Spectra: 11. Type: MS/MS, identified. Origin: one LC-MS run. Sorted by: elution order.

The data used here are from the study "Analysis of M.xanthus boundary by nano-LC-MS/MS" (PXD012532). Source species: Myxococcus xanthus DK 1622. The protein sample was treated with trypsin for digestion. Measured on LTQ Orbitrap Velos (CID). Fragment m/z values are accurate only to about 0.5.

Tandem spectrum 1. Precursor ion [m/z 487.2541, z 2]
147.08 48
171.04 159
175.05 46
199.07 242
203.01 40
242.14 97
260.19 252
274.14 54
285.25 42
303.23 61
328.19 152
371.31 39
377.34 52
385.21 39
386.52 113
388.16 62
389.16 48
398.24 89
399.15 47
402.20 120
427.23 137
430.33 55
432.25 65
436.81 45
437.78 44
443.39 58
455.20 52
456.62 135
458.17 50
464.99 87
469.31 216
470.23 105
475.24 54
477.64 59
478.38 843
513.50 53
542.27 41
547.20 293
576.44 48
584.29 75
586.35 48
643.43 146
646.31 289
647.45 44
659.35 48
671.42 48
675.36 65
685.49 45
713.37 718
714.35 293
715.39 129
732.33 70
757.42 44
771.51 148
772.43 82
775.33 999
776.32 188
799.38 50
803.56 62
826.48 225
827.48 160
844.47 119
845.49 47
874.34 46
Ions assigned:
171.04 → a2+
175.05 → y1+
199.07 → b2+
274.14 → y5++
303.23 → y3+
328.19 → b3+
388.16 → y7++
427.23 → b4+
432.25 → y4+
478.38 → precursor-H2O++
542.27 → b5+
547.20 → y5+
646.31 → y6+
647.45 → y6+ isotope
671.42 → b6+
757.42 → y7-H2O+
775.33 → y7+
776.32 → y7+ isotope
799.38 → b8+
874.34 → y8+
Call: VVEVDEAGR
Posterior probability: 0.99
Monoisotopic mass: 972.4876 Da; From protein: DUF4292 domain-containing protein (MXAN_4668, Q1D3D9)

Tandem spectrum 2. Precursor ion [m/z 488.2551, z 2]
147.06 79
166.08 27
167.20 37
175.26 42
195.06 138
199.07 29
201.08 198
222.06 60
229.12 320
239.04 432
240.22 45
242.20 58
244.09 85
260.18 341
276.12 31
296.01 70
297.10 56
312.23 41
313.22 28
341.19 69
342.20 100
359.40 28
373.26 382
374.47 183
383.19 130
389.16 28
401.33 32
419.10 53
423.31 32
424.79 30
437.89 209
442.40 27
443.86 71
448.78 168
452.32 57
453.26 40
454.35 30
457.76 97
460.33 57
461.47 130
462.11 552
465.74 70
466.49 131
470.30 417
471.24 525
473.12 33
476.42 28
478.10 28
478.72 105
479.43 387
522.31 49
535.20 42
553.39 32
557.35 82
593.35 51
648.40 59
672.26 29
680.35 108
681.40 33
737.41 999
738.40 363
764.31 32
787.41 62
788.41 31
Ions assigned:
175.26 → y1+
239.04 → b2+
276.12 → y2+
296.01 → b3+
383.19 → b4+
423.31 → y3+
437.89 → y8++
479.43 → precursor-H2O++
522.31 → y4+
535.20 → b6-H2O+
553.39 → b6+
593.35 → y5+
680.35 → y6+
681.40 → y6+ isotope
737.41 → y7+
738.40 → y7+ isotope
Call: THGSAVFTR
Posterior probability: 0.99
Monoisotopic mass: 974.4934 Da; From protein: Polyribonucleotide nucleotidyltransferase (pnp, Q1DAM1)

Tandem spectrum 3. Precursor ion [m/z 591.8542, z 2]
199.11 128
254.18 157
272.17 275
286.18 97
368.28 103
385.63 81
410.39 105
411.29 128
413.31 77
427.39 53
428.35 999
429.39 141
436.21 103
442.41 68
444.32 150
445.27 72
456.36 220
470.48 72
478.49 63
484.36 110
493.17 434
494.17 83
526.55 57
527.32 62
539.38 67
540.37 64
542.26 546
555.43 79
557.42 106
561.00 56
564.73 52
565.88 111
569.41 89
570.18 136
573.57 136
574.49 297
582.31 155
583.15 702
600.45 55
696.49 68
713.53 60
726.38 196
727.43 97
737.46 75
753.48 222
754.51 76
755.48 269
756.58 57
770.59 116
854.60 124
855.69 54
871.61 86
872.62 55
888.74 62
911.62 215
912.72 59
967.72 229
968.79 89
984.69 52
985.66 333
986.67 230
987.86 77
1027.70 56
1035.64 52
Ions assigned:
199.11 → b2+
254.18 → y2-H2O+
272.17 → y2+
410.39 → y3-H2O+
411.29 → y3-NH3+
413.31 → b4+
428.35 → y3+
429.39 → y3+ isotope
436.21 → y8++
442.41 → a5+
456.36 → b9++
470.48 → b5+
493.17 → y9++
542.26 → y10++
555.43 → a6+
582.31 → y5-H2O+
583.15 → precursor-H2O++
600.45 → y5+
696.49 → y6-NH3+
713.53 → y6+
737.46 → b8-H2O+
753.48 → y7-NH3+
754.51 → y7-NH3+ isotope
755.48 → b8+
756.58 → b8+ isotope
770.59 → y7+
871.61 → y8+
872.62 → y8+ isotope
911.62 → b9+
912.72 → b9+ isotope
984.69 → y9+
Call: VVLTGLGDRPR
Posterior probability: 0.99
Monoisotopic mass: 1181.6881 Da; From protein: Uncharacterized protein (MXAN_6751, Q1CXK5)

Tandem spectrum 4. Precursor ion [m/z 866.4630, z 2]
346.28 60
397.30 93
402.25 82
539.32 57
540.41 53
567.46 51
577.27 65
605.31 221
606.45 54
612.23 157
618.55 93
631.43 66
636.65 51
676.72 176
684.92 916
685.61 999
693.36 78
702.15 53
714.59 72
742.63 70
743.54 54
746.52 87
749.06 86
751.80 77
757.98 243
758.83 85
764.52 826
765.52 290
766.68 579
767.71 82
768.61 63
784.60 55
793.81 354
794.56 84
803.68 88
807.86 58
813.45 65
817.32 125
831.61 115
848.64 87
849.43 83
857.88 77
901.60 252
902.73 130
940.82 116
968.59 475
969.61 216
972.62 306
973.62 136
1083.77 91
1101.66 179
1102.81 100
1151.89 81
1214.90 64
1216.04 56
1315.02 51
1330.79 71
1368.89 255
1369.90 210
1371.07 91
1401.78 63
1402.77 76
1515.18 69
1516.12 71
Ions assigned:
346.28 → b3-H2O+
402.25 → y4+
539.32 → y5+
631.43 → b6+
636.65 → y12++
684.92 → y13++
746.52 → y7-H2O+
764.52 → y7+
765.52 → y7+ isotope
766.68 → y14++
793.81 → b15++
813.45 → b8-H2O+
817.32 → y15++
831.61 → b8+
901.60 → y8+
902.73 → y8+ isotope
968.59 → b9+
969.61 → b9+ isotope
972.62 → y9+
973.62 → y9+ isotope
1101.66 → y10+
1102.81 → y10+ isotope
1330.79 → b12+
1368.89 → y13+
1369.90 → y13+ isotope
1401.78 → b13+
Call: VTYPGLEAHPQHALAK
Posterior probability: 0.99
Monoisotopic mass: 1730.9104 Da; From protein: Cys/Met metabolism PLP-dependent enzyme (MXAN_2035, Q1DAQ9)

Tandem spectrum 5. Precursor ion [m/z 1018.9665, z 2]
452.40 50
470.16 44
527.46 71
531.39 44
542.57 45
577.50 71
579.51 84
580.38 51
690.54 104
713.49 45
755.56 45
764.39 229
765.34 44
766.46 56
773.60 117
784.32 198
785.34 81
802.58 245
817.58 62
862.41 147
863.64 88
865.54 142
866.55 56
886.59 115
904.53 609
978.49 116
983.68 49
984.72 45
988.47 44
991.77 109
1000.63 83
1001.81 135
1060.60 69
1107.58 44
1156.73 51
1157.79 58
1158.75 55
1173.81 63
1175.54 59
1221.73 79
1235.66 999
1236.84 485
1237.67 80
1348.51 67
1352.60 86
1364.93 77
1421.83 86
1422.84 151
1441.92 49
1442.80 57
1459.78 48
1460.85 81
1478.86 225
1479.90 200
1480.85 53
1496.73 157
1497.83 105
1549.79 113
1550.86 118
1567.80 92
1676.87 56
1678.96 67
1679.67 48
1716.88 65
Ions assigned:
531.39 → a6+
577.50 → y5+
690.54 → y6+
784.32 → b9-H2O+
785.34 → b9-H2O+ isotope
802.58 → b9+
862.41 → y8+
983.68 → y19++
991.77 → y9+
1157.79 → b12-H2O+
1175.54 → b12+
1235.66 → y11+
1236.84 → y11+ isotope
1364.93 → y12+
1421.83 → y13+
1442.80 → b15-H2O+
1460.85 → b15+
1478.86 → y14+
1479.90 → y14+ isotope
1549.79 → y15+
1550.86 → y15+ isotope
1678.96 → y16+
Call: ASVTEAGGEPFEGDLSDVEK
Posterior probability: 0.99
Monoisotopic mass: 2035.9222 Da; From protein: NAD dependent epimerase/dehydratase family protein (MXAN_5850, Q1D036)

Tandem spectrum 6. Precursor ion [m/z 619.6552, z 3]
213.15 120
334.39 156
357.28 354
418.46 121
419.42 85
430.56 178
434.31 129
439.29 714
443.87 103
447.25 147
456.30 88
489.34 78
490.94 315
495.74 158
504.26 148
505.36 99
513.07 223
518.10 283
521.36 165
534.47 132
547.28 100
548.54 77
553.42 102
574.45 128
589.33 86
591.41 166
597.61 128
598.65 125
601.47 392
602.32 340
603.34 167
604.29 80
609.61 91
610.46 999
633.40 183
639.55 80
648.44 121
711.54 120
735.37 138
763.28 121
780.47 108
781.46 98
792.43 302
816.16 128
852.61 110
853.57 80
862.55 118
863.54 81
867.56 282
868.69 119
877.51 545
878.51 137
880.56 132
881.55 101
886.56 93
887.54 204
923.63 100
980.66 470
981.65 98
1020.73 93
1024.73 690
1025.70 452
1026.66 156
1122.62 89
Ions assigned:
434.31 → b8++
439.29 → y8++
447.25 → y4+
490.94 → b9++
495.74 → y9++
633.40 → y6+
639.55 → b6+
780.47 → y7+
867.56 → b8+
868.69 → b8+ isotope
877.51 → y8+
878.51 → y8+ isotope
980.66 → b9+
981.65 → b9+ isotope
Call: KGEPLNVELPFDANTGR
Posterior probability: 0.99
Monoisotopic mass: 1855.9428 Da; From protein: Esterase (MXAN_4392, Q1D458)

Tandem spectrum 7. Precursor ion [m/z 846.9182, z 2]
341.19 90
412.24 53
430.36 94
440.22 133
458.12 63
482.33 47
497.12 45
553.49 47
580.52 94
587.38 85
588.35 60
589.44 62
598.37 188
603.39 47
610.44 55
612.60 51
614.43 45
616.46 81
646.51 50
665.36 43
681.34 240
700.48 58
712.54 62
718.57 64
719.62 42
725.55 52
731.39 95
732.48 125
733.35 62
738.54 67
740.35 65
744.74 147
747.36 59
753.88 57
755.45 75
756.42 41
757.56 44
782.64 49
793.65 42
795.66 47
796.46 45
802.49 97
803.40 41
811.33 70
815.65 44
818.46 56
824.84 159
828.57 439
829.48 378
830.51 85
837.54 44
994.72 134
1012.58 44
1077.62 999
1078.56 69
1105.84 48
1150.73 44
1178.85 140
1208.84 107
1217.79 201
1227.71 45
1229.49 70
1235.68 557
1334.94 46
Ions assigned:
341.19 → b4-H2O+
430.36 → a5+
440.22 → b5-H2O+
458.12 → b5+
598.37 → b7-H2O+
616.46 → b7+
681.34 → y5+
994.72 → b11-H2O+
1012.58 → b11+
1077.62 → y9+
1078.56 → y9+ isotope
1178.85 → y10+
1217.79 → y11-H2O+
1235.68 → y11+
1334.94 → y12+
Call: SVDGVGTPEGIYEEIK
Posterior probability: 0.90
Monoisotopic mass: 1691.8254 Da; From protein: Adenylate kinase (adk, Q1D754)

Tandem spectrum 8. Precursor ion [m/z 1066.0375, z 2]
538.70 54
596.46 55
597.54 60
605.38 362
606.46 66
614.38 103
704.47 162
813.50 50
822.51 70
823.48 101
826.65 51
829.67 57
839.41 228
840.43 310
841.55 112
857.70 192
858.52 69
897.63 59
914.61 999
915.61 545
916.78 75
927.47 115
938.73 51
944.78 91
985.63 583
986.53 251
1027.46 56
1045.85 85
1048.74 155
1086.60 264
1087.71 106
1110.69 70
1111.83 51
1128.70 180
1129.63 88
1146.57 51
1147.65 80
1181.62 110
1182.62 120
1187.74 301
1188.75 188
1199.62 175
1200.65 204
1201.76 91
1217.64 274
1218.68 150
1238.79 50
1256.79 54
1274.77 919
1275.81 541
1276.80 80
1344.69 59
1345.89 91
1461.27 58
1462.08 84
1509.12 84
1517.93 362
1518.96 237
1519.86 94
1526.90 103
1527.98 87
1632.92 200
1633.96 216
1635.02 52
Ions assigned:
596.46 → b6-H2O+
597.54 → b6-NH3+
605.38 → y6+
606.46 → y6+ isotope
614.38 → b6+
704.47 → y7+
839.41 → b8-H2O+
840.43 → b8-NH3+
841.55 → b8-NH3+ isotope
897.63 → y9-NH3+
914.61 → y9+
915.61 → y9+ isotope
927.47 → b9-NH3+
985.63 → y10+
986.53 → y10+ isotope
1027.46 → b10-H2O+
1086.60 → y11+
1087.71 → y11+ isotope
1128.70 → b11-H2O+
1146.57 → b11+
1187.74 → y12+
1188.75 → y12+ isotope
1199.62 → b12-H2O+
1200.65 → b12-NH3+
1201.76 → b12-NH3+ isotope
1217.64 → b12+
1218.68 → b12+ isotope
1256.79 → y13-H2O+
1274.77 → y13+
1275.81 → y13+ isotope
1517.93 → y15+
1518.96 → y15+ isotope
1526.90 → b15+
1527.98 → b15+ isotope
1632.92 → y16+
1633.96 → y16+ isotope
Call: GLNTLDGWSTTAPIVSENGAK
Posterior probability: 0.90
Monoisotopic mass: 2130.0593 Da; From protein: Lipoprotein (MXAN_7039, Q1CWS1)

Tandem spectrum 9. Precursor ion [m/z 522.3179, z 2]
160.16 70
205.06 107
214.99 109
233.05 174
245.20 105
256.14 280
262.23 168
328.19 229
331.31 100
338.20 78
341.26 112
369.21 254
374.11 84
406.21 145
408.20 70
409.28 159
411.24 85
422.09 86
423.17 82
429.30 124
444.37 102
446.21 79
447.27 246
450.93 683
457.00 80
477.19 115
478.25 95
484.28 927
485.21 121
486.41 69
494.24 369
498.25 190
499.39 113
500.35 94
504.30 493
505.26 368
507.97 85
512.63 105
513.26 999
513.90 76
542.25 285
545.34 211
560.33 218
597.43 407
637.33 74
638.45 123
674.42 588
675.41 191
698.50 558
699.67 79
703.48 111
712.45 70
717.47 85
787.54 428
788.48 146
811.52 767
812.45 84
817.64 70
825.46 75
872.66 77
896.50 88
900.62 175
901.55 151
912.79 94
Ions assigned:
205.06 → a2+
233.05 → b2+
328.19 → b3-H2O+
369.21 → y3-H2O+
429.30 → b4-H2O+
447.27 → b4+
457.00 → y8++
484.28 → y4+
485.21 → y4+ isotope
513.26 → precursor-H2O++
542.25 → b5-H2O+
560.33 → b5+
597.43 → y5+
698.50 → y6+
699.67 → y6+ isotope
811.52 → y7+
812.45 → y7+ isotope
Call: MTLTLPVLR
Posterior probability: 0.99
Monoisotopic mass: 1042.6209 Da; From protein: 6-phosphogluconolactonase (pgl, Q1DDR0)

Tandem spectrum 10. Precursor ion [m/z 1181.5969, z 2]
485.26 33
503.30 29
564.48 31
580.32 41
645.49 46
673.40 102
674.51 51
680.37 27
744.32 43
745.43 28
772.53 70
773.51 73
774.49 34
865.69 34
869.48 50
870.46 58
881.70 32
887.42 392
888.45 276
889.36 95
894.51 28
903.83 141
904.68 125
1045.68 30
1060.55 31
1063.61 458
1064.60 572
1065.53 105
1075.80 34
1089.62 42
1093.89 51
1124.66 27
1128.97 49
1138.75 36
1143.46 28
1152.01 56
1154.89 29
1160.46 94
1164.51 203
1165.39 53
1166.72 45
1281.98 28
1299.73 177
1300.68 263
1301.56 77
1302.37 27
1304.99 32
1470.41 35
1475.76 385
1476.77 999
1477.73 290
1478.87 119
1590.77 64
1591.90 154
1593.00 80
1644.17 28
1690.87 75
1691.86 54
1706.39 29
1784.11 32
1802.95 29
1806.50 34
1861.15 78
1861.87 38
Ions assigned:
485.26 → b4-H2O+
503.30 → b4+
645.49 → a6+
673.40 → b6+
674.51 → b6+ isotope
772.53 → b7+
869.48 → b8-H2O+
870.46 → b8-NH3+
887.42 → b8+
888.45 → b8+ isotope
1045.68 → y10-H2O+
1063.61 → y10+
1166.72 → b11-H2O+
1299.73 → b12+
1475.76 → y14+
1590.77 → y15+
1802.95 → y17+
Call: HAFFGIVDPSLDPSSAASQFLR
Posterior probability: 0.90
Monoisotopic mass: 2361.1753 Da; From protein: Lipoprotein (MXAN_7039, Q1CWS1)

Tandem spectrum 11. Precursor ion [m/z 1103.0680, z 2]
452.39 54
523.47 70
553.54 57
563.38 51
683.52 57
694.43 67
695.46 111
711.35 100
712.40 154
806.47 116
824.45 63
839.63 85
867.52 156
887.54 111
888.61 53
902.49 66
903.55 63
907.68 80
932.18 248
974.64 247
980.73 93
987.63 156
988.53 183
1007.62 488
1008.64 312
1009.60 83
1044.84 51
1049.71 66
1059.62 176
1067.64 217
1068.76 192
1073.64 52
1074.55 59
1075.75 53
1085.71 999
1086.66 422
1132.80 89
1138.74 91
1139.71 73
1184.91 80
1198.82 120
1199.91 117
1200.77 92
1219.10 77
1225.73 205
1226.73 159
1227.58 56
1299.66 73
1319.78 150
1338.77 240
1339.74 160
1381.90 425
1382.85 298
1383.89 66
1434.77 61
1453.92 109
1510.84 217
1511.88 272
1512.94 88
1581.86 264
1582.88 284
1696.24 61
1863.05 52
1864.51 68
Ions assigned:
695.46 → b7+
839.63 → y6+ or a9+
867.52 → b9+
932.18 → y17++
980.73 → b10+ or y18-H2O++
1007.62 → y8+
1008.64 → y8+ isotope
1044.84 → y19-H2O++
1049.71 → b11-H2O+
1067.64 → b11+
1138.74 → y9+
1139.71 → y9+ isotope
1198.82 → b12+
1225.73 → y10+
1226.73 → y10+ isotope
1338.77 → y11+
1339.74 → y11+ isotope
1453.92 → y12+
1510.84 → y13+
1581.86 → y14+
1582.88 → y14+ isotope
1863.05 → y17+
Call: VKDPALAGDLSMPAFQIFER
Posterior probability: 0.90
Monoisotopic mass: 2204.1300 Da; From protein: 5'-nucleotidase family protein (MXAN_2470, Q1D9I3)